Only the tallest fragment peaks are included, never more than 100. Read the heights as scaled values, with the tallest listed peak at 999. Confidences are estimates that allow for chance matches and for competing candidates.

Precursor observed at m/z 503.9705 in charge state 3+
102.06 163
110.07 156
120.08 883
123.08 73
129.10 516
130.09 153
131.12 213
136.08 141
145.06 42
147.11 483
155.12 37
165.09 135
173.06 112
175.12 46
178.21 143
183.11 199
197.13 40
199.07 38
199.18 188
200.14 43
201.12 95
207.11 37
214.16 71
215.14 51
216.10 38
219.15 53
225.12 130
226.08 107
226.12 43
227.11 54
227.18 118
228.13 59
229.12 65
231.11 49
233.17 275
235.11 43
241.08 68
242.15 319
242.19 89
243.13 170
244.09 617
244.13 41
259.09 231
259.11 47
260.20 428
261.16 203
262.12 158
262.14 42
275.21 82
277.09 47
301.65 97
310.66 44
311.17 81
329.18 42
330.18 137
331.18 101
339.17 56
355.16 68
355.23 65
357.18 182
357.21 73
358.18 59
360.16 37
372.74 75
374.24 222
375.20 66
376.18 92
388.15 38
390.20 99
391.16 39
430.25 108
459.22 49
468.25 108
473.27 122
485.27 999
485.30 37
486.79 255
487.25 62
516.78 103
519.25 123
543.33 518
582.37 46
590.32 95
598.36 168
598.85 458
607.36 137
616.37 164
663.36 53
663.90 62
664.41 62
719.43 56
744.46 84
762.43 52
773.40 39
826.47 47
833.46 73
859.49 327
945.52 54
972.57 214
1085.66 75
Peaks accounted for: no assignments
Top candidate: not identified
Measured neutral mass: 1508.890 Da

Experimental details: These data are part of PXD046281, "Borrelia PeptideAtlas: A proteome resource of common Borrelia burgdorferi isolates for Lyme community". Sample organism: Borreliella burgdorferi. Experimental condition: run type: fraction series; strain: B31-5A4; extract: total proteome, high pH reversed-phase fractionation; fraction: fraction 8.